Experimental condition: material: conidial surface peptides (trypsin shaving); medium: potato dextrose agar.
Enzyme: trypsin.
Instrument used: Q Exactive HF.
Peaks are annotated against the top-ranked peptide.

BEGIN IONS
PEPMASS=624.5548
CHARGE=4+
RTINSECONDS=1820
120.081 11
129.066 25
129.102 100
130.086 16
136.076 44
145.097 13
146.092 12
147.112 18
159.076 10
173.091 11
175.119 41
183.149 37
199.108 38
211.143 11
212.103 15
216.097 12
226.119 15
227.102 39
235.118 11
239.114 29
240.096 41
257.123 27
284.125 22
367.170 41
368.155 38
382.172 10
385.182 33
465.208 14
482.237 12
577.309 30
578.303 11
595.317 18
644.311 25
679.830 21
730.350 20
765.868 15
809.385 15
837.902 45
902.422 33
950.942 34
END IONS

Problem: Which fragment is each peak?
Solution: y1 +R = 175.119; y11^2+ = 644.311; y12^2+ +A = 679.830; y13^2+ +T = 730.350; y14^2+ +A = 765.868; y15^2+ +S = 809.385; y16^2+ +G = 837.902; y17^2+ +E = 902.422; y18^2+ +P = 950.942; b2 +QQ = 257.123; b3 +Q = 385.182; b4 +P = 482.237; b5 +L = 595.317; b2-H2O = 239.114; b2-NH3 = 240.096; b3-H2O = 367.170; b3-NH3 = 368.155; b4-NH3 = 465.208; b5-H2O = 577.309; int AG = 129.066; int AT-CO = 145.097; int SA = 159.076; int AT = 173.091; int PL-CO = 183.149; int PE-CO = 199.108; int PL = 211.143; int GPG = 212.103; int GSA = 216.097; int QP = 226.119; int PE = 227.102; int PEG = 284.125; Imm-Y = 136.076

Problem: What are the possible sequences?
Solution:
- QQQPLPEGSATAGPGRESYHTQR (secure)

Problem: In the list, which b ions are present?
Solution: b2, b3, b4 and b5.

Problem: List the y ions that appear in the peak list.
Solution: y1, y11, y12, y13, y14, y15, y16, y17 and y18.

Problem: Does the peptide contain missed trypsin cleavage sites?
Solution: Missed cleavage count: 1; located after R16.